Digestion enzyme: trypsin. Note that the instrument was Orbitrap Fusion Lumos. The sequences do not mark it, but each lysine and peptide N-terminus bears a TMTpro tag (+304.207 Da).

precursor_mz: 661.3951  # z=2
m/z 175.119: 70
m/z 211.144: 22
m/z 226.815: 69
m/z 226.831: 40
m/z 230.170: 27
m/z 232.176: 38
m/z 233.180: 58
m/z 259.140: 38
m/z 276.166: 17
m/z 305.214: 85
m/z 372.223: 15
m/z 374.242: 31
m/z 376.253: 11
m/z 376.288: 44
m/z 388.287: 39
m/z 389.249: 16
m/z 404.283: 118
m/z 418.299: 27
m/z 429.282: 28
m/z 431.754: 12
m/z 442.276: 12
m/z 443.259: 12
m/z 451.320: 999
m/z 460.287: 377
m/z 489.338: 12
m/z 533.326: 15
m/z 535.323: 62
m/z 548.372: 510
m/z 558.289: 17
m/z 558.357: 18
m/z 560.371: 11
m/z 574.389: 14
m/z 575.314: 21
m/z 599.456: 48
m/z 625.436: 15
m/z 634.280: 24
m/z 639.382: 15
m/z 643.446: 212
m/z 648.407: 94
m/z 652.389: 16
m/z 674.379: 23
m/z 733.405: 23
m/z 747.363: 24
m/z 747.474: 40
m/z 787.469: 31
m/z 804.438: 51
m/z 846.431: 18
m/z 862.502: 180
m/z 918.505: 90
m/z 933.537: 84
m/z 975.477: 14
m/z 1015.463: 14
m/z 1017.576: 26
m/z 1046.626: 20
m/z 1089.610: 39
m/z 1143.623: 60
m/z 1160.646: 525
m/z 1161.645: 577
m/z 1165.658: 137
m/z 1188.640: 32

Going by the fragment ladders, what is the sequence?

With a charge of 2+, the precursor at m/z 661.3951 amounts to 1320.776 Da as a neutral molecule.

y ions read from the C-terminal end; the starting point is water plus a proton (19.018):
y1 175.119: +156.101 = R
y2 276.166: +101.047 = T
y3 389.249: +113.083 = L/I
y4 460.287: +71.038 = A
y5 575.314: +115.027 = D
y6 674.379: +99.065 = V
y7 787.469: +113.090 = L/I
y8 918.505: +131.036 = M
Whole peptide (MH+) minus the last y ion: 403.28 = V with the terminal +304.21

The b ions, taken from the N-terminus, build up from a proton (1.007):
b1 404.283: +403.276 = V with the terminal +304.21
b2 535.323: +131.040 = M
b3 648.407: +113.084 = L/I
b4 747.474: +99.067 = V
b5 862.502: +115.028 = D
b6 933.537: +71.035 = A
b7 1046.626: +113.089 = L/I
Spacing between the final b ion and MH+ minus water: 257.15 = a gap that fits R + T (order open)

This spectrum was matched to VMLVDALTR, which has a computed mass of 1320.776 Da. The mass differences alone cannot distinguish L from I.

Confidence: 99%
Fragment assignments: 175.119 is y1+ | 276.166 is y2+ | 389.249 is y3+ | 460.287 is y4+ | 575.314 is y5+ | 674.379 is y6+ | 787.469 is y7+ | 918.505 is y8+ | 404.283 is b1+ | 535.323 is b2+ | 648.407 is b3+ | 747.474 is b4+ | 862.502 is b5+ | 933.537 is b6+ | 1046.626 is b7+ | 259.140 is y2-NH3+ | 372.223 is y3-NH3+ | 442.276 is y4-H2O+ | 443.259 is y4-NH3+ | 558.289 is y5-NH3+ | 376.288 is a1+ | 652.389 is p-H2O++ | 305.214 is tag ion